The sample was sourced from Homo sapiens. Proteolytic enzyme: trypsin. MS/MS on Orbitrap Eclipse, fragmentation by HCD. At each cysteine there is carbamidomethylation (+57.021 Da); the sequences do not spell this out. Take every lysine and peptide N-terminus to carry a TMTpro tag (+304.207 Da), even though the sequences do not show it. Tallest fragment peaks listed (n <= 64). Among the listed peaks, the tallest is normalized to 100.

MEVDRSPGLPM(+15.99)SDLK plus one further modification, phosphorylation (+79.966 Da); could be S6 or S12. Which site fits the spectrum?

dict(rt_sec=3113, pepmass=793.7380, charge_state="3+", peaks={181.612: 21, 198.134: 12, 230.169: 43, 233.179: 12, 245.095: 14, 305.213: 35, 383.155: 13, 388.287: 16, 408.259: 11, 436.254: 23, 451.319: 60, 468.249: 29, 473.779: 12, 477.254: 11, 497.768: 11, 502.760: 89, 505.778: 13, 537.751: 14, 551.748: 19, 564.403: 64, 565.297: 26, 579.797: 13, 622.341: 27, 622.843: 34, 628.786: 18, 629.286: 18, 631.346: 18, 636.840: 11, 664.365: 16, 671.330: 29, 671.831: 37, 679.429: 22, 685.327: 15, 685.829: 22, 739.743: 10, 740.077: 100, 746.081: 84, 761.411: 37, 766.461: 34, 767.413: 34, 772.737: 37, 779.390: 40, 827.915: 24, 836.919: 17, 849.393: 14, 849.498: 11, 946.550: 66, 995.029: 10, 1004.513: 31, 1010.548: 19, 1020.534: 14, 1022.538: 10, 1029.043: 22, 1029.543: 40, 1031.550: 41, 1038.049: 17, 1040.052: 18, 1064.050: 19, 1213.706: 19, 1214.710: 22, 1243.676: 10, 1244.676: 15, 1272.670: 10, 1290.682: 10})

Position of the modification: S6. Written out: MEVDRS(+79.97)PGLPM(+15.99)SDLK. The evidence from b6++ at 551.748, y4 at 766.461 and y6 at 1010.548 fits S6 and not S12.

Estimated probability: 99%
Annotation: b6-H3PO4++ (502.760); y6-CH4SO (946.550); y2 (564.403); y1 (451.319); b4 (779.390); whole tag (305.213); y4 (766.461); b6-H3PO4 (1004.513); b5++ (468.249); b2 (565.297); b1 (436.254); y9-CH4SO M+1 (1214.710); y3 (679.429); b9++ M+1 (685.829); y9-CH4SO (1213.706); y6 (1010.548); b6++ (551.748); b8++ M+1 (629.286); b8++ (628.786); b3 (664.365); b9++ (685.327); b8-H3PO4++ (579.797); y6++ (505.778); y6-CH4SO++ (473.779); a1 (408.259); y5-CH4SO (849.498)